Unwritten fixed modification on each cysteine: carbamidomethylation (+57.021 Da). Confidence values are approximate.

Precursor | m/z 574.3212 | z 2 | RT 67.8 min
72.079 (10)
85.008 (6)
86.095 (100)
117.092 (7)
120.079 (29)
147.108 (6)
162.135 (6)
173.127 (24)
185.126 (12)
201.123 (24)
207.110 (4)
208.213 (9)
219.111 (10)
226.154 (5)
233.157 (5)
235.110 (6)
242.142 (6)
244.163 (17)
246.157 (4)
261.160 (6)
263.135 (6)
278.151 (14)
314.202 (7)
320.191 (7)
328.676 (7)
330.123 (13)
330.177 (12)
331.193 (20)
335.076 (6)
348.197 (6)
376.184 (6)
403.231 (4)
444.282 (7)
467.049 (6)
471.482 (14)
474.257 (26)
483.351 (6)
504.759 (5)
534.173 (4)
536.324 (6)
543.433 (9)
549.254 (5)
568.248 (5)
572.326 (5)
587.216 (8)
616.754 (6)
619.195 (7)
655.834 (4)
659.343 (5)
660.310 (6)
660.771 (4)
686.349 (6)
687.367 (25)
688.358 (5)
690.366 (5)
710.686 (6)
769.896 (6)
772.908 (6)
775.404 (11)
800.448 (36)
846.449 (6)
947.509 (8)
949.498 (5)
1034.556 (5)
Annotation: y2 at 244.163 | y3 at 331.193 | y4 at 444.282 | y6 at 687.367 | y7 at 800.448 | y8 at 947.509 | y8^2 at 474.257 | y9 at 1034.556 | b2 at 201.123 | b3 at 348.197 | y2-H2O at 226.154 | b3-H2O at 330.177 | b6-H2O at 686.349 | a2 at 173.127 | a3 at 320.191 | internal FL at 261.160 | internal FLD at 376.184 | imm L/I at 86.095 | imm F at 120.079
Candidates, best first:
- LSFLDQLSPK, probability 99%
Chemical formula: C53H86N12O16
Calculated mass: 1146.6285 Da
Precursor error: -0.5 ppm
Matched intensity: 55%
Backbone bonds with an ion: 7 of 9
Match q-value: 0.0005
Order not shown by the fragments: D5-Q6, P9-K10

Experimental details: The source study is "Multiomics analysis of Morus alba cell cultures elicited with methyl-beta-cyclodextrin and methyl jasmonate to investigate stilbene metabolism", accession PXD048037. The biological material was derived from Morus alba. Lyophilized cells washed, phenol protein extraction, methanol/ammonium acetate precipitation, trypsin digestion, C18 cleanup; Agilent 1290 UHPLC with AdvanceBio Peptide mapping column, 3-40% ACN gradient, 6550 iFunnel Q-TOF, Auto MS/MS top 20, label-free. Sample details: material: suspension culture cells; extract: total protein, phenol extraction, tryptic digest; treatment: control (unelicited); time: 24 h. Cleavage enzyme: trypsin. Acquired on 6550 iFunnel Q-TOF LC/MS with CID.